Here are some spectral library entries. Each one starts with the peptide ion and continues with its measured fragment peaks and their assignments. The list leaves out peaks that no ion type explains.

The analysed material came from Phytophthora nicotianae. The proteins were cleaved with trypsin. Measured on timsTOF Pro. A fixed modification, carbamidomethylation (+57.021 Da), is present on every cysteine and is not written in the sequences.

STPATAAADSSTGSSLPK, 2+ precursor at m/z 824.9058
```text
357.252|14 [y3]
458.231|17 [b5]
483.255|26 [PATAAA internal]
511.252|56 [b6-H2O]
529.268|25 [b6]
582.290|15 [b7-H2O]
588.335|22 [y6]
600.298|67 [b7]
653.314|21 [b8-H2O]
671.335|29 [b8]
689.390|17 [y7]
776.421|16 [y8]
781.391|22 [y17++]
815.904|106 [parent-H2O++]
863.448|61 [y9]
960.454|10 [y10-H2O]
978.480|151 [y10]
1049.519|204 [y11]
1120.553|184 [y12]
1191.585|156 [y13]
1292.650|73 [y14]
1442.719|159 [y16-H2O]
1460.726|1000 [y16]
```
Certainty: very high, 99%